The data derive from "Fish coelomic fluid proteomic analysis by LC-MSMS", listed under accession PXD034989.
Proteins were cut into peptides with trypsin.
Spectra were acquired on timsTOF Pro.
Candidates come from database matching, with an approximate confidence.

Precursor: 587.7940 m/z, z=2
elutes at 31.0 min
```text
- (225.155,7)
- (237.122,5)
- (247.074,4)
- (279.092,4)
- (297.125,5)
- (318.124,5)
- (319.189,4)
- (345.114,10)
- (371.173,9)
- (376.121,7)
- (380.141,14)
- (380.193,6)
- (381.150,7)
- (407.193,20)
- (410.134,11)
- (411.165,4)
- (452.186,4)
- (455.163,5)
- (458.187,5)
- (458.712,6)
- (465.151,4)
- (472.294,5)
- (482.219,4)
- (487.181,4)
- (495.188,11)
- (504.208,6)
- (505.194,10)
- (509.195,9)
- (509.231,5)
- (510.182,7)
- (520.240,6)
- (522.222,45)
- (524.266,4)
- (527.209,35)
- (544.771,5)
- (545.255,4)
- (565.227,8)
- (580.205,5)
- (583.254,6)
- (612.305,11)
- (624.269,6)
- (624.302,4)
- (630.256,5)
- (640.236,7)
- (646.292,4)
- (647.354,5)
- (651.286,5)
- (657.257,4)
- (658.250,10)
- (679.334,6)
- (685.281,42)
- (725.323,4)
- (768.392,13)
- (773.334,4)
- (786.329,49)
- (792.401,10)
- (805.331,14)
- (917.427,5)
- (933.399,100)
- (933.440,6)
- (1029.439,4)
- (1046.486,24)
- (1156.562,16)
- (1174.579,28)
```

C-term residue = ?
K, that is, lysine.

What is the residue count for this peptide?
Length: 9 residues.

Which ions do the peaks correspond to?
[(407.193, "y3"), (522.222, "y4"), (685.281, "y5"), (786.329, "y6"), (933.399, "y7"), (1046.486, "y8"), (768.392, "b6"), (504.208, "y4-H2O"), (505.194, "y4-NH3"), (1029.439, "y8-NH3"), (472.294, "b4-H2O"), (1174.579, "p"), (247.074, "int DM"), (380.141, "int TYD"), (410.134, "int YDM"), (527.209, "int FTYD")]

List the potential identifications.
KIFTYDMEK
Certainty: very strong, 99%

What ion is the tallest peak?
m/z 933.399 is y7: the last 7 residues (FTYDMEK), charge 1+.

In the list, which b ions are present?
b6.

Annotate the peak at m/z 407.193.
The ion y3 gives the peak at m/z 407.193; it corresponds to the last 3 residues (MEK), charge 1+.